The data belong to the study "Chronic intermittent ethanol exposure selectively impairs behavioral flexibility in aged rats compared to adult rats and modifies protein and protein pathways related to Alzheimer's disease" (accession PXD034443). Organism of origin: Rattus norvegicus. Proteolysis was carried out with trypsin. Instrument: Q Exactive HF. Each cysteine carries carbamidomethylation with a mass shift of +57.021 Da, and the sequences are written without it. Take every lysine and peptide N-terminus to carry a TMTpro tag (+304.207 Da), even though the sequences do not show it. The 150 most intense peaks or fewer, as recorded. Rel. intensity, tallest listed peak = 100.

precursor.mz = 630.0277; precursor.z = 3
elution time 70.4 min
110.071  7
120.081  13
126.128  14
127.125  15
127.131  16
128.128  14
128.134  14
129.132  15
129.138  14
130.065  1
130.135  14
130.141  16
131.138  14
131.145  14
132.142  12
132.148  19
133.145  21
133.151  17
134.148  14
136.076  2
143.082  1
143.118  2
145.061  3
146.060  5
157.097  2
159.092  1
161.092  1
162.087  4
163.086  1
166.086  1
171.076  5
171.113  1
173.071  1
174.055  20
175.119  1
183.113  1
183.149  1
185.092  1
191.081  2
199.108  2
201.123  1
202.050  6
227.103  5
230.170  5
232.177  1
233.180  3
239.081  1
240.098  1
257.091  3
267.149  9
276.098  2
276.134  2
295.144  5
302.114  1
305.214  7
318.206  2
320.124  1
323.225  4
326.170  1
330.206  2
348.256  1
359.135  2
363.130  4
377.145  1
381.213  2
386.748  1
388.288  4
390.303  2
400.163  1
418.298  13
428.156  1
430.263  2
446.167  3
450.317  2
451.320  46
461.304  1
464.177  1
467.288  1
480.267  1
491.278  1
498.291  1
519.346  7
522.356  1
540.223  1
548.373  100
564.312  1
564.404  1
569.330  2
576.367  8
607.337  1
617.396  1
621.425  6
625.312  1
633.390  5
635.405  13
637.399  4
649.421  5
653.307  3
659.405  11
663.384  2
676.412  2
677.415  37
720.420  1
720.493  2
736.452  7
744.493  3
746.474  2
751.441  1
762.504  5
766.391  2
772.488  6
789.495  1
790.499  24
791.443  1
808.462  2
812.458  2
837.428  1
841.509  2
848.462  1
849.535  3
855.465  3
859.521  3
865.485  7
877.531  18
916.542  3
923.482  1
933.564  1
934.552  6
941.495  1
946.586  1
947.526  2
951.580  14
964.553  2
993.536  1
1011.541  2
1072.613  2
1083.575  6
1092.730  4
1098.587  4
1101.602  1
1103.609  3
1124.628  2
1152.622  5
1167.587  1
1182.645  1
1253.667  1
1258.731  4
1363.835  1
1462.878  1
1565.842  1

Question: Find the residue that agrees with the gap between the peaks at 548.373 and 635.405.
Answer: They sit 87.032 apart, and that matches serine (S) (residue mass 87.032).

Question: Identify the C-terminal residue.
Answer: K = lysine.

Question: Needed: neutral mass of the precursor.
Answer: With 1.00728 as the proton mass, (m/z − 1.00728) × 3 = 1887.061 Da.

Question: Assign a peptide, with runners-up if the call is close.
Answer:
1) LTGTLSGW[Dioxidation]TSPK | 90%

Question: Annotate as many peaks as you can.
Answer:
ion	m/z
y2	548.373
y1	451.320
b4	677.415
b5	790.499
reporter	133.145
reporter	132.148
b6	877.531
reporter	133.151
reporter	127.131
reporter	130.141
reporter	127.125
reporter	129.132
reporter	126.128
reporter	131.145
reporter	129.138
reporter	128.134
reporter	128.128
reporter	134.148
reporter	131.138
reporter	130.135
y3	635.405
b1	418.298
reporter	132.142
b4-H2O	659.405
b3	576.367
y4	736.452
b2	519.346
cleaved tag	305.214
b7	934.552
b5-H2O	772.488
a4	649.421
a5	762.504
b8	1152.622
internal SGW[Dioxidation]	363.130
b7-H2O	916.542
b6-H2O	859.521
internal SG	145.061
a6	849.535
internal GW[Dioxidation]T-H2O	359.135
a1	390.303
internal GW[Dioxidation]	276.098
internal SP-CO	157.097
y6	1011.541
a8	1124.628
y3^2	318.206
internal W[Dioxidation]T-H2O	302.114
internal W[Dioxidation]T	320.124
imm(W)	159.092
internal GW[Dioxidation]T	377.145
internal LS	201.123
y3-H2O	617.396
b9	1253.667
internal SGW[Dioxidation]T	464.177
internal SP	185.092
y6-H2O	993.536
internal LS-H2O	183.113

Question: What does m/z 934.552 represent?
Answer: m/z 934.552 is identified as b7, representing the first 7 residues (LTGTLSG), charge 1+.

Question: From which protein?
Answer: Aconitate hydratase, mitochondrial (Aco2, Q9ER34), residues 234 to 245.